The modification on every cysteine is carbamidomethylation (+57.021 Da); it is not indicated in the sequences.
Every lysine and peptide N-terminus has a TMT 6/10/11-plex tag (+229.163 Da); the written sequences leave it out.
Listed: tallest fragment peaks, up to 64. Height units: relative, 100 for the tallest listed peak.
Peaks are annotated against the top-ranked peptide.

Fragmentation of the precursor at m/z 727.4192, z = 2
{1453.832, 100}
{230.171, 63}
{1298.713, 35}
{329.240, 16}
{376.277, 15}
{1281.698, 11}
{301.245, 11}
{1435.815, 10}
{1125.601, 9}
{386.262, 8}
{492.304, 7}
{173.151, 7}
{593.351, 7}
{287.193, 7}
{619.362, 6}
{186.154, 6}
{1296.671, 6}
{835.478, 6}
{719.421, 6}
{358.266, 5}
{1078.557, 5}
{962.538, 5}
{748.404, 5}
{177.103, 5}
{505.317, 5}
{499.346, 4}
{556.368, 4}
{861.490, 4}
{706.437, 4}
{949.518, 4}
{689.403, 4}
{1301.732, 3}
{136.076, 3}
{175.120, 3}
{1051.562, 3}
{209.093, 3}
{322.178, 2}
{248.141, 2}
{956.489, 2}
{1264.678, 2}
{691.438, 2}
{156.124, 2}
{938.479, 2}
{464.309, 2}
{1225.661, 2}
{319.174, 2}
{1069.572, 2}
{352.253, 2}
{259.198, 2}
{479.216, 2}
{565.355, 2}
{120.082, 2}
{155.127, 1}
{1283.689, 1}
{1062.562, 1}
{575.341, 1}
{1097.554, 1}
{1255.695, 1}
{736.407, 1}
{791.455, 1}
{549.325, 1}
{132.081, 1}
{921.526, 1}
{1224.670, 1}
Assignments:
m/z 376.277: y1
m/z 505.317: y2
m/z 619.362: y3
m/z 748.404: y4
m/z 861.490: y5
m/z 962.538: y6
m/z 1125.601: y7
m/z 329.240: b1
m/z 492.304: b2
m/z 593.351: b3
m/z 706.437: b4
m/z 835.478: b5
m/z 949.518: b6
m/z 1078.557: b7
m/z 358.266: y1-H2O
m/z 575.341: b3-H2O
m/z 301.245: a1
m/z 464.309: a2
m/z 565.355: a3
m/z 921.526: a6
m/z 1453.832: p
m/z 136.076: imm(Y)
m/z 230.171: tag ion
Best candidate: VYTLENEK [99%]
Elemental formula: C60[13C]8H110N12[15N]2O20
Monoisotopic mass: 1452.8230 Da
Precursor error: +0.6 ppm
Explained intensity: 64%
Bonds covered: 7 of 7
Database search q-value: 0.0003
Neutral mass: 1452.824 Da
Specificity: one end was not made by the enzyme

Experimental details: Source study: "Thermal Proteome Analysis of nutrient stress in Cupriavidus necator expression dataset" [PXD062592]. The origin of the sample is Cupriavidus necator H16. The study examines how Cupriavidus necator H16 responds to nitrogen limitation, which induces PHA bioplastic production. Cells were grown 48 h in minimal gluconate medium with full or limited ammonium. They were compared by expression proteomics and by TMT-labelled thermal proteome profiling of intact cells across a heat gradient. Experimental condition: strain: H16; material: cells. Enzyme: trypsin. For these measurements the instrument was Q Exactive. Fragments with a clear isotope pattern were recalculated as singly charged ions.